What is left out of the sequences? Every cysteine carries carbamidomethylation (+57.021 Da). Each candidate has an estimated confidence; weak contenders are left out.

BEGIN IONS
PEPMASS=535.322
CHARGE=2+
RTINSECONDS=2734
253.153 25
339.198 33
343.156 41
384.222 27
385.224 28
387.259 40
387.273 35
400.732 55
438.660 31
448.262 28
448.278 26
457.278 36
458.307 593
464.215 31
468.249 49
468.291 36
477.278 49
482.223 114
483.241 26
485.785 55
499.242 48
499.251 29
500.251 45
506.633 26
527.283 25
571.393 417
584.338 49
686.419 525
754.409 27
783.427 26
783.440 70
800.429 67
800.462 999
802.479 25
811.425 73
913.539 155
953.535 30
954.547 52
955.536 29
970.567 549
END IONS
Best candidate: VGLNDIAIVR
Match confidence: secure, 99%
Elemental formula: C47H84N14O14
Calculated monoisotopic mass: 1068.6291 Da
Bond coverage: 7 of 9
From protein: MobA-like NTP transferase domain-containing protein (NEF87_004220, A0ABY6HWM5)
Organism: Candidatus Lokiarchaeum
Observed mass: 1068.629 Da
Stretches of unproven order: I8-R10
Peak identities: y3+ = 387.27, y4+ = 458.31, y5+ = 571.39, y6+ = 686.42, y7+ = 800.46, y7++ = 400.73, y8+ = 913.54, y8++ = 457.28, y9+ = 970.57, y9++ = 485.79, b4+ = 384.22, b5+ = 499.25, y7-NH3+ = 783.44, y8-H2O++ = 448.28, y9-NH3+ = 953.54, y9-NH3++ = 477.28, b5-NH3+ = 482.22

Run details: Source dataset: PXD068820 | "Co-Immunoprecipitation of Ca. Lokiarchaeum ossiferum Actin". Species: Candidatus Lokiarchaeum ossiferum. Protease used: trypsin. Tandem mass spectra were obtained on timsTOF HT.